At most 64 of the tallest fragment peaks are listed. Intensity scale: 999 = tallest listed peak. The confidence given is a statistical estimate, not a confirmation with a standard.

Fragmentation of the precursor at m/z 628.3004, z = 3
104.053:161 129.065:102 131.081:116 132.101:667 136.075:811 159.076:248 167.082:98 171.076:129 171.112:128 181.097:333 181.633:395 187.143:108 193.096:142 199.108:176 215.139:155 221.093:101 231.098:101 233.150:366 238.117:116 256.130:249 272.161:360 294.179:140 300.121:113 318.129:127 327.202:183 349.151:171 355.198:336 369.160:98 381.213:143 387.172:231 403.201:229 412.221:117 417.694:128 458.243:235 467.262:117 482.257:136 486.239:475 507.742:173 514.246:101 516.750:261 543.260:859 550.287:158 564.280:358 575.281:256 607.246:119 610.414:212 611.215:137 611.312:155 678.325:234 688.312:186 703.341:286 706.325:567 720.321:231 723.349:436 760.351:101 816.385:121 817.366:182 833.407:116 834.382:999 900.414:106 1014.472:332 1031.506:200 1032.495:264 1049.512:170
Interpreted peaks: y1 (132.101), y2 (233.150), y10 (1049.512), b4 (387.172), b5 (486.239), b6 (543.260), b7 (706.325), b8 (834.382), b10 (1032.495), y2-H2O (215.139), y3-H2O (272.161), y4-H2O (403.201), y7-H2O (720.321), y8-H2O (833.407), y10-H2O (1031.506), b4-H2O (369.160), b7-H2O (688.312), b8-NH3 (817.366), b10-H2O (1014.472), a5 (458.243), a7 (678.325), int SA-CO (131.081), int SA (159.076), int AV (171.112), int PT-H2O (181.097), int GY-CO (193.096), int PT (199.108), int GY (221.093), int TE (231.098), int PSA-H2O (238.117), int PSA (256.130), int STE-H2O (300.121), int STE (318.129), int GYQ (349.151), int PSAV (355.198), int PSAVG (412.221), int PSAVGY (575.281), M immonium (104.053), Y immonium (136.075)
Sequence: MPSAVGYQPTLSTEMGTL
Estimated confidence: very likely
Elemental formula: C81H131N19O28S2
Theoretical neutral mass: 1881.8852 Da
Backbone bonds with an ion: 8 of 17
Protein: ATP synthase subunit beta, chloroplastic (atpB, P19366)
Protein positions: 292-309
Measured neutral mass: 1881.879 Da
Termini: one end was not made by the enzyme

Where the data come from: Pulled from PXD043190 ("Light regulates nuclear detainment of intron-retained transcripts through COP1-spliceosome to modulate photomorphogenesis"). Biological source: Arabidopsis thaliana. Sample details: genotype: DCS2 overexpression (YFP tag); treatment: immunoprecipitation bait DCS2 (YFP tag). Digested with trypsin. These are HCD spectra acquired on Orbitrap Fusion.